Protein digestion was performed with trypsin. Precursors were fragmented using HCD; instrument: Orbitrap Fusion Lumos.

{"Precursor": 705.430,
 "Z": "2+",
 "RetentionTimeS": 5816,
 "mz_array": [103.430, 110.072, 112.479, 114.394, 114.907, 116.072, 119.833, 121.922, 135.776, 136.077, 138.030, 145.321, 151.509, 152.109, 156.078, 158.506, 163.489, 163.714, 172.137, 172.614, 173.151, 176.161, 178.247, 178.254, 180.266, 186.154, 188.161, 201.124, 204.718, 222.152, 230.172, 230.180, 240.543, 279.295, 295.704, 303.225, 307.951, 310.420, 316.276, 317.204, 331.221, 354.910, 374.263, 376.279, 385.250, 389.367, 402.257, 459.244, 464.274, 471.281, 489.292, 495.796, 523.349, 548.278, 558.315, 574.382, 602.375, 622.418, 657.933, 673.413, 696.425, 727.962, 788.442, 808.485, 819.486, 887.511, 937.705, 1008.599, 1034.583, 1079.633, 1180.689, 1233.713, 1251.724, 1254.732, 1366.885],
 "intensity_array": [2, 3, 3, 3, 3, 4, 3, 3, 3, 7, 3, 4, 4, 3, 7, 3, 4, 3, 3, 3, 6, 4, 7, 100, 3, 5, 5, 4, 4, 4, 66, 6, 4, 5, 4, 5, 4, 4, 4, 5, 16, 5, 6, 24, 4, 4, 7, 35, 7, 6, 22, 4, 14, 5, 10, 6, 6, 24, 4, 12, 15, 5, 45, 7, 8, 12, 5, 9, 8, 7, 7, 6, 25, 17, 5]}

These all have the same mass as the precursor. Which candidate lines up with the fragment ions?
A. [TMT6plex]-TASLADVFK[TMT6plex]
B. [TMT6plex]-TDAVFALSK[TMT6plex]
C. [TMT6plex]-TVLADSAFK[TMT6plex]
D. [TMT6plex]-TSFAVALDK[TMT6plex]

A, namely [TMT6plex]-TASLADVFK[TMT6plex]. The b and y ions that match come to 14 for A, 4 for B, 6 for C and 4 for D.

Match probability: 99%
Labelled peaks: y_1 +K[TMT6plex] = 376.28, y_2 +F = 523.35, y_3 +V = 622.42, y_5 +AD = 808.49, y_7 +SL = 1008.60, y_8 +A = 1079.63, b_1 +[TMT6plex]-T = 331.22, b_2 +A = 402.26, b_3 +S = 489.29, b_4 +L = 602.38, b_5 +A = 673.41, b_6 +D = 788.44, b_7 +V = 887.51, b_8 +F = 1034.58, y_7-H2O++ = 495.80, b_3-H2O = 471.28, a_1 = 303.23, a_2 = 374.26, a_4 = 574.38, parent-H2O++ = 696.43, tag ion = 230.17